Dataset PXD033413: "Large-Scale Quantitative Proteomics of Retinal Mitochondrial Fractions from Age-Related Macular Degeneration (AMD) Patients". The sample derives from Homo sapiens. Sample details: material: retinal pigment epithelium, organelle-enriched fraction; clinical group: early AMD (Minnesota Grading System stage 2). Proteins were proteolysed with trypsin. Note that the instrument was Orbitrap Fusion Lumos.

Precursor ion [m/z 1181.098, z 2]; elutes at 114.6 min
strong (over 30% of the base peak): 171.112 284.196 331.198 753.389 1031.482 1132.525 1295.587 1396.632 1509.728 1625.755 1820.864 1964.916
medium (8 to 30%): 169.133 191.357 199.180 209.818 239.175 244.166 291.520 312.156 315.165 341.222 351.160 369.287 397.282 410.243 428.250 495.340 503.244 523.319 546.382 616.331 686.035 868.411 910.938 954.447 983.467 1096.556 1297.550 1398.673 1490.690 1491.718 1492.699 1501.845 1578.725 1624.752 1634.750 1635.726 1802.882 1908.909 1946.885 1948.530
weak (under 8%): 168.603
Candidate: VALIGSPVDLTYTYDHLGDSPK (prob. 0.99)
Mods: none
Formula: C107H165N25O35
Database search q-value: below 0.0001
Protein: NADH-ubiquinone oxidoreductase 75 kDa subunit, mitochondrial (NDUFS1, P28331)
Position in protein: 429-450
Observed mass: 2360.181 Da
Order not shown by the fragments: V1-A2, P7-V8, G18-D19, P21-K22
Ions assigned:
| m/z | ion |
|---|---|
| 171.11 | b2 |
| 244.17 | y2 |
| 284.20 | b3 |
| 312.16 | int(PVD) |
| 331.20 | y3 |
| 369.29 | a4 |
| 397.28 | b4 |
| 503.24 | y5 |
| 523.32 | b6-18 |
| 616.33 | y6 |
| 753.39 | y7 |
| 868.41 | y8 |
| 910.94 | y16^2 |
| 954.45 | y17^2 |
| 1031.48 | y9 |
| 1132.53 | y10 |
| 1295.59 | y11 |
| 1396.63 | y12 |
| 1491.72 | y13-18 |
| 1492.70 | y13-17 |
| 1509.73 | y13 |
| 1624.75 | y14 |
| 1625.76 | y14 iso1 |
| 1802.88 | y16-18 |
| 1820.86 | y16 |
| 1946.89 | y18-18 |
| 1964.92 | y18 |